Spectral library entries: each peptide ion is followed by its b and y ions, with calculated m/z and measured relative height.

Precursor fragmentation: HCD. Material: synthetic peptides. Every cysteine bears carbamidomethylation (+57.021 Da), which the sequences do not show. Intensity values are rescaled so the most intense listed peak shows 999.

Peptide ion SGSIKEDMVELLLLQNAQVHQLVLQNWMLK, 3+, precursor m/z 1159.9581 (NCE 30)
147.113 | 404 y(1) / 232.093 | 776 b(3) / 260.197 | 729 y(2) / 345.177 | 360 b(4) / 391.237 | 669 y(3) / 473.272 | 210 b(5) /
577.317 | 412 y(4) / 595.292 | 585 b(11)++ / 602.314 | 881 b(6) / 651.834 | 913 b(12)++ / 691.360 | 613 y(5) / 705.390 | 630 y(11)++ /
708.376 | 353 b(13)++ / 717.341 | 822 b(7) / 819.418 | 553 y(6) / 848.382 | 428 b(8) / 854.472 | 264 y(14)++ / 911.493 | 396 y(15)++ /
921.487 | 269 b(17)++ / 932.502 | 999 y(7) / 947.450 | 867 b(9) / 975.523 | 356 y(16)++ / 1031.571 | 532 y(8) / 1032.065 | 491 y(17)++ /
1076.493 | 618 b(10) / 1088.607 | 430 y(18)++ / 1103.580 | 207 b(20)++ / 1144.655 | 661 y(9) / 1145.149 | 374 y(19)++ / 1189.577 | 605 b(11) /
1201.691 | 349 y(20)++ / 1272.713 | 464 y(10) / 1273.686 | 668 b(23)++ / 1302.661 | 704 b(12) / 1409.772 | 660 y(11) / 1415.745 | 336 b(13) /
1508.841 | 303 y(12) / 1528.829 | 270 b(14)

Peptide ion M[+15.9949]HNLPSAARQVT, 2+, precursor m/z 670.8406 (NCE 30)
110.071 | 16 imm. H / 120.066 | 9 y(1) / 285.102 | 381 b(2) / 399.145 | 307 b(3) / 415.230 | 15 y(8)++ / 497.748 | 21 b(9)++ /
503.294 | 33 y(4) / 512.229 | 386 b(4) / 561.777 | 94 b(10)++ / 574.331 | 37 y(5) / 597.323 | 162 y(11)++ / 609.281 | 9 b(5) /
611.311 | 225 b(11)++ / 645.368 | 31 y(6) / 732.400 | 57 y(7) / 829.453 | 999 y(8) / 838.388 | 9 b(8) / 942.537 | 223 y(9) /
1056.580 | 358 y(10) / 1193.639 | 17 y(11)

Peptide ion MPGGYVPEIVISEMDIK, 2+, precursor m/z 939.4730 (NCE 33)
147.113 | 84 y(1) / 229.101 | 57 b(2) / 260.197 | 129 y(2) / 286.122 | 57 b(3) / 343.143 | 81 b(4) / 375.224 | 46 y(3) /
506.207 | 240 b(5) / 605.275 | 319 b(6) / 635.307 | 61 y(5) / 637.339 | 60 y(11)++ / 722.339 | 195 y(6) / 768.405 | 42 y(13)++ /
831.371 | 21 b(8) / 835.423 | 133 y(7) / 873.953 | 47 y(16)++ / 934.491 | 89 y(8) / 944.455 | 55 b(9) / 1043.523 | 41 b(10) /
1047.575 | 52 y(9) / 1156.607 | 24 b(11) / 1176.618 | 29 y(10) / 1273.671 | 999 y(11) / 1372.739 | 136 y(12) / 1503.722 | 37 b(14) /
1535.803 | 30 y(13) / 1592.824 | 13 y(14) / 1618.749 | 33 b(15) / 1649.845 | 60 y(15)

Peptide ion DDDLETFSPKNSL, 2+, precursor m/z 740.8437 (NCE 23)
132.102 | 60 y(1) / 219.134 | 175 y(2) / 231.061 | 138 b(2) / 333.177 | 44 y(3) / 346.088 | 999 b(3) / 447.240 | 4 y(8)++ /
459.172 | 346 b(4) / 461.272 | 104 y(4) / 558.325 | 933 y(5) / 568.303 | 9 y(10)++ / 588.215 | 330 b(5) / 625.817 | 4 y(11)++ /
631.780 | 15 b(11)++ / 645.357 | 803 y(6) / 675.296 | 107 b(12)++ / 683.330 | 4 y(12)++ / 689.262 | 249 b(6) / 792.425 | 420 y(7) /
836.331 | 93 b(7) / 893.473 | 773 y(8) / 923.363 | 143 b(8) / 1020.416 | 7 b(9) / 1022.515 | 486 y(9) / 1135.599 | 64 y(10) /
1148.511 | 19 b(10) / 1250.626 | 39 y(11) / 1262.554 | 94 b(11) / 1349.586 | 60 b(12)

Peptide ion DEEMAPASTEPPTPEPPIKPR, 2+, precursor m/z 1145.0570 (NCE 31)
175.119 | 26 y(1) / 245.077 | 166 b(2) / 272.172 | 146 y(2) / 374.119 | 484 b(3) / 400.267 | 59 y(3) / 505.160 | 192 b(4) /
566.330 | 14 y(10)++ / 576.197 | 154 b(5) / 610.404 | 36 y(5) / 614.856 | 507 y(11)++ / 673.250 | 21 b(6) / 707.456 | 472 y(6) /
729.901 | 9 y(13)++ / 744.287 | 25 b(7) / 773.417 | 26 y(14)++ / 831.319 | 17 b(8) / 836.499 | 14 y(7) / 857.462 | 368 y(16)++ /
892.981 | 97 y(17)++ / 932.367 | 11 b(9) / 933.552 | 232 y(8) / 958.501 | 40 y(18)++ / 1023.022 | 29 y(19)++ / 1034.599 | 17 y(9) /
1061.409 | 28 b(10) / 1087.544 | 54 y(20)++ / 1131.652 | 131 y(10) / 1228.705 | 999 y(11) / 1356.562 | 12 b(13) / 1357.747 | 104 y(12) /
1458.795 | 83 y(13) / 1545.827 | 85 y(14) / 1616.864 | 37 y(15) / 1713.917 | 298 y(16) / 1784.954 | 41 y(17)

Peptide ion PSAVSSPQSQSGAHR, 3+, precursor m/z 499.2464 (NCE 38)
175.119 | 480 y(1) / 185.092 | 330 b(2) / 256.129 | 390 b(3) / 312.178 | 122 y(2) / 355.198 | 240 b(4) / 440.236 | 450 y(4) /
484.239 | 444 y(9)++ / 527.268 | 937 y(5) / 529.262 | 284 b(6) / 655.327 | 380 y(6) / 656.324 | 121 y(13)++ / 742.359 | 999 y(7) /
870.418 | 266 y(8) / 967.470 | 284 y(9) / 1054.502 | 133 y(10)

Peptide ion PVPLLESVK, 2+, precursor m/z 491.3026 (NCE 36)
147.113 | 115 y(1) / 197.128 | 343 b(2) / 246.181 | 42 y(2) / 294.181 | 21 b(3) / 333.213 | 236 y(3) / 393.242 | 287 y(7)++ /
407.265 | 27 b(4) / 462.256 | 202 y(4) / 575.340 | 452 y(5) / 688.424 | 293 y(6) / 785.477 | 999 y(7) / 884.545 | 30 y(8)

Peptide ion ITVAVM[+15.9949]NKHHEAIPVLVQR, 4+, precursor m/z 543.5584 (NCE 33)
175.119 | 149 y(1) / 201.627 | 35 y(3)++ / 215.139 | 269 b(2) / 258.169 | 39 y(4)++ / 303.178 | 217 y(2) / 314.207 | 18 b(3) /
356.229 | 377 y(6)++ / 385.245 | 40 b(4) / 402.246 | 622 y(3) / 412.771 | 9 y(7)++ / 449.899 | 11 b(12)+++ / 484.313 | 9 b(5) /
487.594 | 29 b(13)+++ / 515.330 | 999 y(4) / 581.341 | 28 y(10)++ / 596.330 | 16 y(15)+++ / 614.398 | 184 y(5) / 620.009 | 39 y(16)+++ /
638.827 | 64 b(11)++ / 649.870 | 40 y(11)++ / 653.031 | 63 y(17)+++ / 674.346 | 405 b(12)++ / 686.714 | 57 y(18)+++ / 711.451 | 649 y(6) /
730.888 | 634 b(13)++ / 770.939 | 15 y(13)++ / 779.414 | 31 b(14)++ / 824.535 | 19 y(7) / 828.948 | 120 b(15)++ / 844.457 | 33 y(14)++ /
885.490 | 11 b(16)++ / 893.991 | 18 y(15)++ / 895.572 | 43 y(8) / 929.509 | 34 y(16)++ / 1024.615 | 21 y(9)

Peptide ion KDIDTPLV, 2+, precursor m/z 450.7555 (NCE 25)
118.086 | 572 y(1) / 231.170 | 79 y(2) / 244.129 | 10 b(2) / 287.148 | 9 b(5)++ / 328.223 | 178 y(3) / 335.674 | 363 b(6)++ /
357.213 | 28 b(3) / 392.216 | 52 b(7)++ / 429.271 | 25 y(4) / 472.240 | 48 b(4) / 544.298 | 5 y(5) / 573.288 | 703 b(5) /
670.341 | 196 b(6) / 783.425 | 999 b(7)

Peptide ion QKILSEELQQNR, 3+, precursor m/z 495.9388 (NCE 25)
175.119 | 46 y(1) / 209.114 | 18 y(3)++ / 242.168 | 2 b(4)++ / 257.161 | 10 b(2) / 273.143 | 98 y(4)++ / 285.684 | 3 b(5)++ /
289.162 | 161 y(2) / 329.685 | 171 y(5)++ / 350.205 | 29 b(6)++ / 370.245 | 41 b(3) / 394.206 | 21 y(6)++ / 414.727 | 159 b(7)++ /
417.220 | 647 y(3) / 458.728 | 5 y(7)++ / 471.269 | 77 b(8)++ / 483.329 | 52 b(4) / 502.244 | 23 y(8)++ / 535.298 | 25 b(9)++ /
545.279 | 999 y(4) / 558.786 | 5 y(9)++ / 570.361 | 18 b(5) / 599.327 | 9 b(10)++ / 615.328 | 9 y(10)++ / 656.349 | 2 b(11)++ /
658.363 | 315 y(5) / 679.375 | 19 y(11)++ / 699.404 | 48 b(6) / 787.406 | 109 y(6) / 828.446 | 242 b(7) / 916.448 | 14 y(7) /
941.530 | 53 b(8) / 1003.480 | 16 y(8) / 1069.589 | 8 b(9) / 1116.564 | 2 y(9)

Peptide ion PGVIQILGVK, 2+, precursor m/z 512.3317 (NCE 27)
147.113 | 275 y(1) / 155.081 | 744 b(2) / 246.181 | 58 y(2) / 254.150 | 802 b(3) / 303.203 | 320 y(3) / 367.234 | 233 b(4) /
385.760 | 27 y(7)++ / 416.287 | 207 y(4) / 435.295 | 23 y(8)++ / 463.805 | 9 y(9)++ / 495.293 | 163 b(5) / 529.371 | 260 y(5) /
608.377 | 165 b(6) / 657.429 | 638 y(6) / 721.461 | 109 b(7) / 770.513 | 999 y(7) / 778.482 | 158 b(8) / 869.582 | 407 y(8) /
877.551 | 102 b(9) / 926.603 | 978 y(9)

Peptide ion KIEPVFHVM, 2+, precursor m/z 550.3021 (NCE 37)
150.058 | 208 y(1) / 242.186 | 127 b(2) / 249.127 | 244 y(2) / 365.191 | 39 y(6)++ / 371.229 | 253 b(3) / 386.186 | 627 y(3) /
426.242 | 246 b(7)++ / 533.254 | 338 y(4) / 567.350 | 147 b(5) / 632.323 | 47 y(5) / 714.419 | 999 b(6) / 729.375 | 479 y(6) /
851.477 | 256 b(7) / 858.418 | 136 y(7) / 971.502 | 77 y(8)

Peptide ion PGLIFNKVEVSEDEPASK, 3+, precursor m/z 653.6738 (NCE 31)
147.113 | 134 y(1) / 155.081 | 659 b(2) / 234.145 | 270 y(2) / 268.166 | 821 b(3) / 305.182 | 61 y(3) / 381.250 | 308 b(4) /
385.732 | 18 b(7)++ / 402.235 | 963 y(4) / 431.693 | 55 y(8)++ / 435.266 | 150 b(8)++ / 481.227 | 21 y(9)++ / 499.787 | 221 b(9)++ /
528.318 | 98 b(5) / 531.277 | 289 y(5) / 549.321 | 74 b(10)++ / 595.283 | 19 y(11)++ / 642.361 | 126 b(6) / 646.304 | 411 y(6) /
657.359 | 46 b(12)++ / 659.330 | 178 y(12)++ / 714.872 | 70 b(13)++ / 716.352 | 93 y(13)++ / 770.456 | 166 b(7) / 775.347 | 295 y(7) /
779.393 | 53 b(14)++ / 789.886 | 442 y(14)++ / 846.428 | 337 y(15)++ / 862.379 | 999 y(8) / 869.524 | 51 b(8) / 902.970 | 141 y(16)++ /
931.481 | 381 y(17)++ / 961.447 | 398 y(9) / 998.567 | 105 b(9) / 1090.490 | 500 y(10) / 1097.635 | 53 b(10) / 1189.558 | 238 y(11) /
1317.653 | 51 y(12)

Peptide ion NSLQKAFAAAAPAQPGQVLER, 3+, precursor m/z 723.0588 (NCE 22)
175.119 | 42 y(1) / 202.082 | 20 b(2) / 304.162 | 22 y(2) / 315.166 | 24 b(3) / 399.727 | 168 y(7)++ / 417.246 | 23 y(3) /
430.735 | 21 b(8)++ / 443.225 | 27 b(4) / 463.756 | 57 y(8)++ / 466.253 | 186 b(9)++ / 501.772 | 462 b(10)++ / 537.291 | 295 b(11)++ /
547.801 | 999 y(10)++ / 583.320 | 119 y(11)++ / 585.817 | 56 b(12)++ / 621.336 | 45 b(13)++ / 642.357 | 45 b(6) / 685.365 | 81 b(14)++ /
789.425 | 37 b(7) / 798.447 | 610 y(7) / 860.462 | 43 b(8) / 926.505 | 123 y(8) / 931.500 | 91 b(9) / 932.507 | 41 b(19)++ /
997.543 | 67 y(9) / 1002.537 | 110 b(10) / 1073.574 | 490 b(11) / 1094.595 | 484 y(10) / 1165.632 | 41 y(11) / 1241.664 | 39 b(13) /
1369.722 | 27 b(14)